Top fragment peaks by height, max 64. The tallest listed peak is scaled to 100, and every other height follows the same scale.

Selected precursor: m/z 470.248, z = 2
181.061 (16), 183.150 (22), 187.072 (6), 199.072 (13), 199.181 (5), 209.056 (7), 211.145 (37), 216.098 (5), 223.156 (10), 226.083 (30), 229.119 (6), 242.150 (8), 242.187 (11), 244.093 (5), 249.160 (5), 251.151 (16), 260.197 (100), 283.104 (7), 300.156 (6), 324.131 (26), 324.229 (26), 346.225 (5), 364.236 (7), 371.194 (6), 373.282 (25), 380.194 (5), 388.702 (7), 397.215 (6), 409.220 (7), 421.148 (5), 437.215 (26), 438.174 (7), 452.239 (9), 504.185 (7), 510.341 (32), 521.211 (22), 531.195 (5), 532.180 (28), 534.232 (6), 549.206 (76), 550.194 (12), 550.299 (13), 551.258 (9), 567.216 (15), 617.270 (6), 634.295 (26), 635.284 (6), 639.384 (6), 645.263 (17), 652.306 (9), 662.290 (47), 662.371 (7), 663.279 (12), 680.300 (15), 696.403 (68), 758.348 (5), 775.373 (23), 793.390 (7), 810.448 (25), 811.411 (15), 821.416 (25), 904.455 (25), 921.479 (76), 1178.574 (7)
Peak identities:
  260.197 y2
  373.282 y3
  510.341 y4
  639.384 y5
  696.403 y6
  810.448 y7
  244.093 b2
  567.216 b5
  680.300 b6
  793.390 b7
  242.187 y2-18
  397.215 y7-17^2
  226.083 b2-18
  283.104 b3-18
  549.206 b5-18
  550.194 b5-17
  662.290 b6-18
  663.279 b6-17
  775.373 b7-18
  216.098 a2
  652.306 a6
  187.072 internal GE
  223.156 internal HI-28
  251.151 internal HI
  324.131 internal GEH
  364.236 internal HII
  380.194 internal EHI
  437.215 internal GEHI
  438.174 internal NGEH
Top candidate: ENGEHIIK
Match confidence: very strong
Mods: none
Matched intensity: 56%
Cleavages seen: 7 of 7
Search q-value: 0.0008
Species: Saccharomyces cerevisiae
Precursor neutral mass: 938.481 Da

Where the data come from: Origin (species): Saccharomyces cerevisiae. Conditions of this sample: material: affinity pull-down eluate. For digestion, trypsin was used. Instrument of acquisition: Orbitrap Fusion Lumos. Charge deconvolution was applied to those fragments whose charge was readable.